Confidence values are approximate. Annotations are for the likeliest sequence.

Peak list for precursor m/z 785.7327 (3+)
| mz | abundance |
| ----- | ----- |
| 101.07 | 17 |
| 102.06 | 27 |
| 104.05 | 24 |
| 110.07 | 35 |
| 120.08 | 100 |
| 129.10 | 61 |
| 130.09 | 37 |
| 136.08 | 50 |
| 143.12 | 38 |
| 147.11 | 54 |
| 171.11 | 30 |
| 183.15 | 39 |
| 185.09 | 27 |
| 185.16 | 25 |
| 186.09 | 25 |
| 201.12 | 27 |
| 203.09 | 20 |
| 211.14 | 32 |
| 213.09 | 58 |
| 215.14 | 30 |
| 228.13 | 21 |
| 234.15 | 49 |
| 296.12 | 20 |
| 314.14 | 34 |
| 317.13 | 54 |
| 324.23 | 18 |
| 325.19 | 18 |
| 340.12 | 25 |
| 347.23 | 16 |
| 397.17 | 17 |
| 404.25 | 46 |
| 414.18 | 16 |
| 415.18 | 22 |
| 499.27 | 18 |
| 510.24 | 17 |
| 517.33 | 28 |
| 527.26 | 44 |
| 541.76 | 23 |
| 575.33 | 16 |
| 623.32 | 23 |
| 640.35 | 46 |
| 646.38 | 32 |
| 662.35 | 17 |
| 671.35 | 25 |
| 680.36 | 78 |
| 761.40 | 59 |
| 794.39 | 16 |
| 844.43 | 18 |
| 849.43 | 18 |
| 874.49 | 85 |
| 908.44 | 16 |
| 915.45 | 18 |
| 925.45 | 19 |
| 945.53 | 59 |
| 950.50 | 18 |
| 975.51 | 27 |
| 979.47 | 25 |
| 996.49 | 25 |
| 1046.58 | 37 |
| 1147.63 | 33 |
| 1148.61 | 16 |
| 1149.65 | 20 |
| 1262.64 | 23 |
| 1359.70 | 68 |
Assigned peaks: 147.11 [y1+]; 234.15 [y2+]; 347.23 [y3+]; 404.25 [y4+]; 517.33 [y5+]; 646.38 [y6+]; 761.40 [y7+]; 874.49 [y8+]; 945.53 [y9+]; 1046.58 [y10+]; 1147.63 [y11+]; 1262.64 [y12+]; 1359.70 [y13+]; 680.36 [y13++]; 203.09 [b2+]; 317.13 [b3+]; 414.18 [b4+]; 527.26 [b5+]; 640.35 [b6+]; 925.45 [b10+]; 996.49 [b11+]; 129.10 [y1-H2O+]; 130.09 [y1-NH3+]; 671.35 [y13-H2O++]; 849.43 [y18-H2O++]; 510.24 [b5-NH3+]; 623.32 [b6-NH3+]; 794.39 [b8-NH3+]; 908.44 [b10-NH3+]; 979.47 [b11-NH3+]; 499.27 [a5+]; 143.12 [int(IG-CO)]; 171.11 [int(IG)]; 183.15 [int(PI-CO)]; 185.09 [int(PD-CO)]; 186.09 [int(AN)]; 201.12 [int(LS)]; 211.14 [int(PI)]; 213.09 [int(PD)]; 296.12 [int(PDT-H2O)]; 314.14 [int(PDT)]; 324.23 [int(PII)]; 325.19 [int(NPI)]; 415.18 [int(PDTT)]; 102.06 [immonium E]; 104.05 [immonium M]
First choice: MANPIIGNGGAPDTTALDELGLSK (confidence 99%)
Modified residues: none | Molecular formula: C100H167N27O36S | Error: -1.1 ppm | Intensity explained: 76% | Species: Homo sapiens | Neutral mass: 2354.176 Da | Order taken from the database: M1-A2, G7-G10

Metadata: Material from Homo sapiens was analysed. The fragmentation method was HCD.